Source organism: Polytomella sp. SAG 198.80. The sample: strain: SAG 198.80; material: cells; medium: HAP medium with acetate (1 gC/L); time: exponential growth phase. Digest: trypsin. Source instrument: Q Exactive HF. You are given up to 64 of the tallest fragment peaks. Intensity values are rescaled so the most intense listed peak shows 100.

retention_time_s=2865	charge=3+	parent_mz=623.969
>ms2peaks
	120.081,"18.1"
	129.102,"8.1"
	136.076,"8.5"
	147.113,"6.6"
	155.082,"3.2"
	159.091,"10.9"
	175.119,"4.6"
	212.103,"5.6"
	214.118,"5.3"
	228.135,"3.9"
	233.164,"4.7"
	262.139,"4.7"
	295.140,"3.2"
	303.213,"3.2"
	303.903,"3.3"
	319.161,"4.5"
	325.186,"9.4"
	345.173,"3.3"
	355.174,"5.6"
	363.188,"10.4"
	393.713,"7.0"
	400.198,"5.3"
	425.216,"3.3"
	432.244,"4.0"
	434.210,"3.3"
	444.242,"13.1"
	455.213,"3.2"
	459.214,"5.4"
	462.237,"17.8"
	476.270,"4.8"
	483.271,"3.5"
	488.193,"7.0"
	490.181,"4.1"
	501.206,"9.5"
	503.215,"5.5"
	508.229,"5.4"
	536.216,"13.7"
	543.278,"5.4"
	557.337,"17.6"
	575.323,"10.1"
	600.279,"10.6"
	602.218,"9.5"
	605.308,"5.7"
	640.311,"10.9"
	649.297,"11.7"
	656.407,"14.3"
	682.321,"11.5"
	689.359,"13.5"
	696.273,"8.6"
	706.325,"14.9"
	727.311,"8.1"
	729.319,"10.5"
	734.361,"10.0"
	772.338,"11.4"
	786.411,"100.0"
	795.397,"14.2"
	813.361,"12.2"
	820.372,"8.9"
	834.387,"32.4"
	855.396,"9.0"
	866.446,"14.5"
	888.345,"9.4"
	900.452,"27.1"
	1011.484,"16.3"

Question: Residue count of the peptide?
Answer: Length: 15 residues.

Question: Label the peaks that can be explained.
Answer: 147.113 -> y1+; 462.237 -> y3+; 575.323 -> y4+; 689.359 -> y5+; 786.411 -> y6+; 393.713 -> y6++; 900.452 -> y7+; 214.118 -> b2+; 400.198 -> b3+; 772.338 -> b6+; 129.102 -> y1-H2O+; 820.372 -> y13-NH3++; 325.186 -> internal PNI; 488.193 -> internal WWD; 640.311 -> internal PNIWE; 159.091 -> Imm-W

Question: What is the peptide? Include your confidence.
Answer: VNWWDAPTNPNIWEK 99%

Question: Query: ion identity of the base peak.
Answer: m/z 786.411, ion y6+, the last 6 residues (PNIWEK), charge 1+.

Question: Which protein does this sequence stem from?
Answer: Uncharacterized protein (PPAR00522_LOCUS19260, A0A7S0VMZ5, Polytomella parva), residues 59 to 73.

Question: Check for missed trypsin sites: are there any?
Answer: Zero missed sites.